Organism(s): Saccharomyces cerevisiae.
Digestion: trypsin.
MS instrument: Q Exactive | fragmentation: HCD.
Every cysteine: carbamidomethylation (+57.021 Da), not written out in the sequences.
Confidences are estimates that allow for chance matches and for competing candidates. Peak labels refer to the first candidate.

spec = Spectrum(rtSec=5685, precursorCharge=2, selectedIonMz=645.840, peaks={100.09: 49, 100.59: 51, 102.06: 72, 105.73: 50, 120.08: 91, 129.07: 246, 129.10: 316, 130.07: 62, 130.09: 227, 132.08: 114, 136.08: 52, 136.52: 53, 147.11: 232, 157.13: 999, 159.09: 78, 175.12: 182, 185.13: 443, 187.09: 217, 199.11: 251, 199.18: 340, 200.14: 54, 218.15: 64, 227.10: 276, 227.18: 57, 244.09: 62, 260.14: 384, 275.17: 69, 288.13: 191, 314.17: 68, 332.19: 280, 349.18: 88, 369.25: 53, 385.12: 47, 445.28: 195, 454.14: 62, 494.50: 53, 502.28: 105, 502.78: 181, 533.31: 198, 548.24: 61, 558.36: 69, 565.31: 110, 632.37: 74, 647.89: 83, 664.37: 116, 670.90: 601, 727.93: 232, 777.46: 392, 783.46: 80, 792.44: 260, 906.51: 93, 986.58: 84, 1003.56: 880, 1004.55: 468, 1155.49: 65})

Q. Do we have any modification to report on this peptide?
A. Negative.

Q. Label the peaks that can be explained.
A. 175.12 (y1 +R), 565.31 (y4 +NYL), 664.37 (y5 +V), 777.46 (y6 +I), 906.51 (y7 +E), 1003.56 (y8 +P), 502.28 (y8^2), 288.13 (b2 +TW), 260.14 (a2), 102.06 (immonium E), 136.08 (immonium Y), 159.09 (immonium W)

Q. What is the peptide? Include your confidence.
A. TWPEIVNYLR
Match probability: 90%
Runners-up: none close